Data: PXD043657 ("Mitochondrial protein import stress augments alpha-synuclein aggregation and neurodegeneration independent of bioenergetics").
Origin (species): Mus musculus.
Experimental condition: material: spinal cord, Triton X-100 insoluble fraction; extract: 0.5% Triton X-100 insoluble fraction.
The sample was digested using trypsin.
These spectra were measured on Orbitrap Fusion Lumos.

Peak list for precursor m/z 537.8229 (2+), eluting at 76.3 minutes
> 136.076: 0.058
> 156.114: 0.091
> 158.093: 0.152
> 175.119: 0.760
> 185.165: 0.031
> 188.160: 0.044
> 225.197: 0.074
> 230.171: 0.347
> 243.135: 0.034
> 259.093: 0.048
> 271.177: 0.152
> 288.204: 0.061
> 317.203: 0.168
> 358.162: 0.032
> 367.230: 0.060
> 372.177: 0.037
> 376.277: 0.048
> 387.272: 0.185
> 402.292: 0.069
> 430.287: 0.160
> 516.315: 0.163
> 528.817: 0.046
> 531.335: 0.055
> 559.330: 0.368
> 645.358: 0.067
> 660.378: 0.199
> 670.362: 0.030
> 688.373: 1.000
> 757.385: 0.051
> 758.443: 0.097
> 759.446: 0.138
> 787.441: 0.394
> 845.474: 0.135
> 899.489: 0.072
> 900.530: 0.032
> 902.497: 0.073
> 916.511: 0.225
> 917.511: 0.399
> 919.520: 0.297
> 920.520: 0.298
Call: [+229.1629]-SIEEVLR
Confidence in the match: probable
Other possibilities: [+229.1629]-SLEEVLR [unlikely]
The I/L forms fit the peaks equally well.
Elemental formula: C44[13C]4H84N11[15N]O15 | Calculated monoisotopic mass: 1073.6284 Da | Precursor error: +2.7 ppm | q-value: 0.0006
Ions assigned for the leading candidate: 175.12 y1, 288.20 y2, 387.27 y3, 516.32 y4, 645.36 y5, 758.44 y6, 317.20 b1, 430.29 b2, 559.33 b3, 688.37 b4, 787.44 b5, 900.53 b6, 158.09 y1-NH3, 271.18 y2-NH3, 670.36 b4-H2O, 402.29 a2, 531.34 a3, 660.38 a4, 759.45 a5, 528.82 prec-H2O 2+, 243.14 int(IE), 259.09 int(EE), 358.16 int(EEV), 372.18 int(IEE), 230.17 cleaved tag